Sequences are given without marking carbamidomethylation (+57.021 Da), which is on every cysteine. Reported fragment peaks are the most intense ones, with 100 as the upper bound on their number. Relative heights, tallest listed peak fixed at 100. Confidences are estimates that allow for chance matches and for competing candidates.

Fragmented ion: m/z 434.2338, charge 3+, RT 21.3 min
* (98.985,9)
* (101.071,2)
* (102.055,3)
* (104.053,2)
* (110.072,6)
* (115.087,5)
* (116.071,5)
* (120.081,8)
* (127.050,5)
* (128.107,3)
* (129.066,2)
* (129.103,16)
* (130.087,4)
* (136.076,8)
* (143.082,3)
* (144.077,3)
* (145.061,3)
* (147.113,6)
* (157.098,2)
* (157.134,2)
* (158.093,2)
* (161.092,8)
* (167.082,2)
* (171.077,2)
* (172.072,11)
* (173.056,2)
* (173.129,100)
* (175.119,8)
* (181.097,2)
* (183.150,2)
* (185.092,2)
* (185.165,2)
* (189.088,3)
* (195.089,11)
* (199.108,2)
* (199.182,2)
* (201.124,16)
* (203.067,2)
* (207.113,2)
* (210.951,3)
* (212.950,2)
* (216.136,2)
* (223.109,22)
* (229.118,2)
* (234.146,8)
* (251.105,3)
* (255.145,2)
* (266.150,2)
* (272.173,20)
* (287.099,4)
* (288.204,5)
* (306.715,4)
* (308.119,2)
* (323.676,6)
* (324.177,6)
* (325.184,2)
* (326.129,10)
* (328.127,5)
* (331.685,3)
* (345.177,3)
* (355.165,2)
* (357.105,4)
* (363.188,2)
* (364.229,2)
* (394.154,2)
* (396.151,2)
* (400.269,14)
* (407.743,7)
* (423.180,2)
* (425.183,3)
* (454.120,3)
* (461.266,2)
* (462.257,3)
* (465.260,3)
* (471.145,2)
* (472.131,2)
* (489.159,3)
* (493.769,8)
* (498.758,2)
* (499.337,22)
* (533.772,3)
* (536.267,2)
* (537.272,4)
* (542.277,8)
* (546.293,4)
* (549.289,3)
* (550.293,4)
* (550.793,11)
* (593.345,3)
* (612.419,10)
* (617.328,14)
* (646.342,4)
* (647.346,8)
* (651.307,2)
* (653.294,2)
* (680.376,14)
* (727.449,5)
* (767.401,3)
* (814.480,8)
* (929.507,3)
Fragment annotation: {"144.077": "int. NG-CO", "145.061": "int. GD-CO", "158.093": "y1-NH3", "172.072": "int. NG", "173.056": "int. GD", "173.129": "a2", "175.119": "y1", "201.124": "b2", "203.067": "int. DS", "229.118": "int. DI", "255.145": "y2-NH3", "272.173": "y2", "287.099": "int. NGD", "306.715": "y5++", "355.165": "b4-NH3", "364.229": "y6++", "400.269": "y3", "407.743": "y7++", "465.260": "y8++", "493.769": "y9++", "499.337": "y4", "542.277": "y10-NH3++", "550.793": "y10++", "612.419": "y5", "727.449": "y6", "814.480": "y7", "929.507": "y8"}
Peptide call: SLNGDSDIVKPR, high
Modifications: none | Elemental formula: C54H93N17O20 | Monoisotopic mass: 1299.6783 Da | Bond coverage: 10 of 11 | Neutral mass: 1299.680 Da | Residues whose order the peaks leave open: S1-L2

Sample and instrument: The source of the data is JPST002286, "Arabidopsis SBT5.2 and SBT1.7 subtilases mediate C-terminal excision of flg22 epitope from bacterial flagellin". Conditions of this sample: organism: Arabidopsis thaliana; strain: Columbia; material: submerged culture medium; genotype: wild type; medium: B5 liquid medium with 1% sucrose; extract: Lys-C/trypsin digest. The peptides result from digestion with trypsin. Fragment spectra were generated by HCD and measured on Q Exactive.